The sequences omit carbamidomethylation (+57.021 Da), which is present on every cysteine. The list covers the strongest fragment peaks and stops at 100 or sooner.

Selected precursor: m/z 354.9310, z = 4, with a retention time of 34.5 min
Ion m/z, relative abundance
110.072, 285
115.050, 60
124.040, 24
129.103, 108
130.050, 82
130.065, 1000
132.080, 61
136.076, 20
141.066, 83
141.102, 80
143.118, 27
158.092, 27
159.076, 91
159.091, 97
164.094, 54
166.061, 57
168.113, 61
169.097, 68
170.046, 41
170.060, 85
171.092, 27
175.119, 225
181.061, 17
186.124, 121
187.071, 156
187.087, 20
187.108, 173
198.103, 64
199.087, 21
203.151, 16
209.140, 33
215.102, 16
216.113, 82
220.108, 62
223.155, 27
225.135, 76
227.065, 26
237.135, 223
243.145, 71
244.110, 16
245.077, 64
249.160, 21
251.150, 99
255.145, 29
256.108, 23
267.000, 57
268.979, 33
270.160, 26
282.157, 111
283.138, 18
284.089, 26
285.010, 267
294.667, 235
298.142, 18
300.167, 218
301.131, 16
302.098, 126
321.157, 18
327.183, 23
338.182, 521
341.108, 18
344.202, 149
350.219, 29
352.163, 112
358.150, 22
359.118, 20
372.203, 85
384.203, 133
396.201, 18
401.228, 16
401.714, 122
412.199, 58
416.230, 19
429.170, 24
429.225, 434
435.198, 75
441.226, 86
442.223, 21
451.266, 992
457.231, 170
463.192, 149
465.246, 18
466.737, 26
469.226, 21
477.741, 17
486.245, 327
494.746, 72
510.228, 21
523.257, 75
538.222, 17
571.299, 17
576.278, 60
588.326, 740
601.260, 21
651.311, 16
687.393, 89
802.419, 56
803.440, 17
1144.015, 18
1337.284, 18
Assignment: KGWGGEDVHLYR, 99%
Mods: none | Share of listed intensity explained: 64% | Neutral mass: 1415.695 Da | Residues whose order the peaks leave open: K1-G2
Fragment annotation:
m/z 110.072: imm(H)
m/z 115.050: int. GG
m/z 136.076: imm(Y)
m/z 158.092: y1-NH3
m/z 159.076: int. GE-CO
m/z 159.091: imm(W)
m/z 168.113: b2-H2O
m/z 169.097: b2-NH3
m/z 175.119: y1
m/z 186.124: b2
m/z 187.071: int. GE
m/z 187.108: int. DV-CO
m/z 209.140: int. VH-CO
m/z 215.102: int. DV
m/z 216.113: int. GW-CO
m/z 223.155: int. HL-CO
m/z 227.065: int. ED-H2O
m/z 237.135: int. VH
m/z 244.110: int. GW
m/z 245.077: int. ED
m/z 251.150: int. HL
m/z 284.089: int. GED-H2O
m/z 294.667: y4++
m/z 301.131: int. GWG
m/z 302.098: int. GED
m/z 321.157: y2-NH3
m/z 338.182: y2
m/z 344.202: y5++
m/z 350.219: int. VHL
m/z 352.163: int. DVH
m/z 358.150: int. GWGG
m/z 359.118: int. GGED
m/z 372.203: b3
m/z 401.228: a4
m/z 401.714: y6++
m/z 412.199: b4-NH3
m/z 429.225: b4
m/z 451.266: y3
m/z 457.231: y7-H2O++
m/z 465.246: int. DVHL
m/z 486.245: b5
m/z 494.746: y8++
m/z 523.257: y9++
m/z 571.299: y4-NH3
m/z 588.326: y4
m/z 687.393: y5
m/z 802.419: y6

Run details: The sample comes from Homo sapiens. Fragmentation type: HCD.